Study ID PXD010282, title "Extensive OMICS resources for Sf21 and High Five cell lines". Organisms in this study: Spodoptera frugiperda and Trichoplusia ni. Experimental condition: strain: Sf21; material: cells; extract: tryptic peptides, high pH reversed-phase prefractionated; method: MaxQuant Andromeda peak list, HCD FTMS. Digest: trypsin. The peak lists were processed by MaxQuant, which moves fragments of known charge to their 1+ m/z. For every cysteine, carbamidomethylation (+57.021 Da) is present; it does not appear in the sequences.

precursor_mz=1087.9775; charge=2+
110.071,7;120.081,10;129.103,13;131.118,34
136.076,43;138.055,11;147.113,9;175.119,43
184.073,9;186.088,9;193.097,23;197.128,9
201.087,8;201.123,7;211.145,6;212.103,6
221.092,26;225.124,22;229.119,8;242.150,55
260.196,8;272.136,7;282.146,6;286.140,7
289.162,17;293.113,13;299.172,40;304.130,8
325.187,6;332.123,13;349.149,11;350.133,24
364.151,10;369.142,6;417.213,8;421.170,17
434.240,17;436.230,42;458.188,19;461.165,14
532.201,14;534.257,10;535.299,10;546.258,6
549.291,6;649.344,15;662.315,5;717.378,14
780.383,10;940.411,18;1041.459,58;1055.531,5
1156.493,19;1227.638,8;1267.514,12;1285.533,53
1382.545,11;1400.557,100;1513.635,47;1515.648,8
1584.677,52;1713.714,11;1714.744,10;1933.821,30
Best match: LQGYEALDEDTCMNVFNR, probability 0.99
Mods: only the fixed ones
Precursor mass error: -0.2 ppm
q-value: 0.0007
Residues the ladder does not order: L1-Q2
Annotated peaks: 175.119 y1+; 289.162 y2+; 436.230 y3+; 535.299 y4+; 649.344 y5+; 780.383 y6+; 940.411 y7+; 1041.459 y8+; 1156.493 y9+; 1285.533 y10+; 1400.557 y11+; 1513.635 y12+; 1584.677 y13+; 1713.714 y14+; 1933.821 y16+; 242.150 b2+; 299.172 b3+; 662.315 b6+; 272.136 y2-NH3+; 1267.514 y10-H2O+; 1382.545 y11-H2O+; 225.124 b2-NH3+; 282.146 b3-NH3+; 186.088 int(QG); 193.097 int(GY-CO); 201.087 int(EA); 201.123 int(LD-CO); 221.092 int(GY); 229.119 int(LD); 293.113 int(YE); 332.123 int(GYE-H2O); 349.149 int(QGY); 350.133 int(GYE); 364.151 int(YEA); 421.170 int(GYEA); 120.081 imm F; 136.076 imm Y